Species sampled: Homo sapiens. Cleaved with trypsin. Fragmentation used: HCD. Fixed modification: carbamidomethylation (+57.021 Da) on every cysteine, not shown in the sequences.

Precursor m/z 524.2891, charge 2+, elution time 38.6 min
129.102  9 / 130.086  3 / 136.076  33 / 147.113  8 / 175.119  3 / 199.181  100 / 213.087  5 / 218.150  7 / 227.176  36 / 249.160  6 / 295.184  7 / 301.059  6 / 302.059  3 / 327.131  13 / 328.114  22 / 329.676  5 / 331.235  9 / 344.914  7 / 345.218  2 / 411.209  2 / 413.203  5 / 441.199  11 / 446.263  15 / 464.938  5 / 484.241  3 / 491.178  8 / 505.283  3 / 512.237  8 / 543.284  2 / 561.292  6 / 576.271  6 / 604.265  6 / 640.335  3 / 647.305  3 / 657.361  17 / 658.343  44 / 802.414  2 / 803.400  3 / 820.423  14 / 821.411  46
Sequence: IIYPN(deam)DLAK - 99%
Modifications: deamidation on N5; Chemical formula: C49H78N10O15; Calculated monoisotopic mass: 1046.5648 Da; Precursor error: -1.1 ppm; Cleavages seen: 7 of 8; Protein: Dual specificity protein phosphatase 10 (DUSP10, Q9Y6W6); Residues the ladder does not order: none
Peak assignments:
| m/z | ion |
|---|---|
| 199.181 | a2 |
| 821.411 | y7 |
| 658.343 | y6 |
| 227.176 | b2 |
| 136.076 | immonium Y |
| 328.114 | PN(deam)D internal |
| 446.263 | y4 |
| 441.199 | PN(deam)DL internal |
| 331.235 | y3 |
| 129.102 | y1-H2O |
| 491.178 | YPN(deam)D internal |
| 147.113 | y1 |
| 512.237 | PN(deam)DLA internal |
| 218.150 | y2 |
| 561.292 | y5 |
| 329.676 | y6 2+ |
| 213.087 | PN(deam) internal |
| 640.335 | y6-H2O |
| 803.400 | y7-H2O |
| 130.086 | y1-NH3 |
| 411.209 | y7 2+ |
| 543.284 | y5-H2O |